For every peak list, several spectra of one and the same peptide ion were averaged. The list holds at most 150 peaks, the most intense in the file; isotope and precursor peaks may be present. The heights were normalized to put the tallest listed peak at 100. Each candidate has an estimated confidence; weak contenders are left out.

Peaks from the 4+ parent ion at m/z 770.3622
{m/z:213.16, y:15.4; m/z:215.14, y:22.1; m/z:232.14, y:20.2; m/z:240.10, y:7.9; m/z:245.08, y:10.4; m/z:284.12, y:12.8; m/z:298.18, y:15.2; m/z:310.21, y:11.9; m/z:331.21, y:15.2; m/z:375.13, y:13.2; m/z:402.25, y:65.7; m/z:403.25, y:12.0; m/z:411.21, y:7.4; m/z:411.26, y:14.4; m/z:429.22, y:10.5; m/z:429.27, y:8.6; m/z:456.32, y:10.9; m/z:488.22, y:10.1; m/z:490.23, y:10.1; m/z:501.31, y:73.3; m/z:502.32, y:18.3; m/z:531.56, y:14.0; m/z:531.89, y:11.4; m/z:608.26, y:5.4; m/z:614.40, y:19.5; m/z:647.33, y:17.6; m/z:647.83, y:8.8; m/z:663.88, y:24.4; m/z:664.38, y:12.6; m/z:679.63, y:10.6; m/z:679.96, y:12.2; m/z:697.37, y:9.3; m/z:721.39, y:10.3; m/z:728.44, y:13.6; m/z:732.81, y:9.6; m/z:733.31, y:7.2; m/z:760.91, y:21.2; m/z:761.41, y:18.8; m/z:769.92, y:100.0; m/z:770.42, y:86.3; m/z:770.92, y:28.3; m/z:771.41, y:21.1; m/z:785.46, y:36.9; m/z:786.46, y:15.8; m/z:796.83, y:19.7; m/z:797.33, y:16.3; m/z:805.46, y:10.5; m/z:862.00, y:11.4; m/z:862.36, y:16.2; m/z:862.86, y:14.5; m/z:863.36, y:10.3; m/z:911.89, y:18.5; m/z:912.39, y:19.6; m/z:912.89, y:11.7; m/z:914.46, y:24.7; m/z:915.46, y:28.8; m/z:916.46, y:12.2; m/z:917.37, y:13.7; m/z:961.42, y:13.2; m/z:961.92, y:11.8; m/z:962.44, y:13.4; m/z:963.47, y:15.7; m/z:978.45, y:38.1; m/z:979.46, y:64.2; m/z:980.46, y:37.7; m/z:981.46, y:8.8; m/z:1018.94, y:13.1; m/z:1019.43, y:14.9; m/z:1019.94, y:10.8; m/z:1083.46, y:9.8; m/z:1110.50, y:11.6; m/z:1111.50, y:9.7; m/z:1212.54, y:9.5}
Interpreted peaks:
* 232.14 = y2+
* 331.21 = y3+
* 402.25 = y4+
* 501.31 = y5+
* 614.40 = y6+
* 728.44 = y7+
* 785.46 = y8+
* 917.37 = b8+
* 732.81 = b13++
* 796.83 = b14++
* 531.56 = b14+++
* 862.36 = b15++
* 911.89 = b16++
* 608.26 = b16+++
* 961.42 = b17++
* 1018.94 = b18++
* 679.63 = b18+++
* 1083.46 = b19++
* 213.16 = internal LV
* 245.08 = internal DE
* 488.22 = internal SERD
* 403.25 = y4+ 13C
* 502.32 = y5+ 13C
* 531.89 = b14+++ 13C
* 679.96 = b18+++ 13C
* 733.31 = b13++ 13C
* 786.46 = y8+ 13C
* 797.33 = b14++ 13C
* 862.86 = b15++ 13C
* 863.36 = b15++ 13C2
* 912.39 = b16++ 13C
* 912.89 = b16++ 13C2
* 961.92 = b17++ 13C
* 962.44 = b17++ 13C2
* 1019.43 = b18++ 13C
* 1019.94 = b18++ 13C2
Best match: GSERDAWDAMAHHQMVVDEQGNLVAVGR
Match confidence: 99%
Modified residues: none
Calculated mass: 3077.4196 Da
Matched intensity: 44%
Cleavages seen: 15 of 27
Taxon: Escherichia coli
Order not shown by the fragments: G1-D8, A9-H13, G27-R28

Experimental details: Taxon: Escherichia coli. Ion dissociation was performed by HCD.